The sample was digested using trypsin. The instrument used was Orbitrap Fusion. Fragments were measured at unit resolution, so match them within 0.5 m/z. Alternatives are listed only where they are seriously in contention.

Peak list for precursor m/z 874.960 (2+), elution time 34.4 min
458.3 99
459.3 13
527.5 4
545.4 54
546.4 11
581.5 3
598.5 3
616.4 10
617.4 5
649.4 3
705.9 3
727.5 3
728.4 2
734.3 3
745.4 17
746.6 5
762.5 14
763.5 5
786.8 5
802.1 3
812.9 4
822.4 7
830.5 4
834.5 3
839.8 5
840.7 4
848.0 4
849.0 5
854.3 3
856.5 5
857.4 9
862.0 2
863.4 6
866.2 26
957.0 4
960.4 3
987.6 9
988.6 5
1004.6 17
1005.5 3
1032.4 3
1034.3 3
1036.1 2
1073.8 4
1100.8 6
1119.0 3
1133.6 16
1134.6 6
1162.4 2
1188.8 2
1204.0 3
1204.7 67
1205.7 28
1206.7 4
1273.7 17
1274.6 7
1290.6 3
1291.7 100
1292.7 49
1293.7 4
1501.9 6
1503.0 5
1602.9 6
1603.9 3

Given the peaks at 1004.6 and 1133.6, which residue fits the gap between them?
A residue mass of 129.0, that of glutamate (E), matches the observed gap of 129.0.

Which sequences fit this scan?
1. FIQEMLLEEASPITK (prob. 99%)

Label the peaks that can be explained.
y4 (458.3) | y5 (545.4) | y6 (616.4) | y9 (987.6) | y10 (1100.8) | b5 (649.4) | b6 (762.5) | b8 (1004.6) | b9 (1133.6) | b10 (1204.7) | b11 (1291.7) | b13 (1501.9) | b14 (1602.9) | y5-H2O (527.5) | y6-H2O (598.5) | y7-H2O (727.5) | y8-H2O (856.5) | b11-H2O (1273.7) | b6-NH3 or y7 (745.4) | y8-NH3 or b7-H2O (857.4) | parent-H2O++ (866.2) | y4 isotope (459.3) | y5 isotope (546.4) | y6 isotope (617.4) | b6 isotope (763.5) | y9 isotope (988.6) | b8 isotope (1005.5) | b9 isotope (1134.6) | b10 isotope (1205.7) | b11 isotope (1292.7) | b13 isotope (1503.0) | b14 isotope (1603.9)

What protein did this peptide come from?
DNA repair exonuclease (PTZ04_11285, A0ABT5UPH1), residues 332 to 346; number of other genes with the same peptide: 1.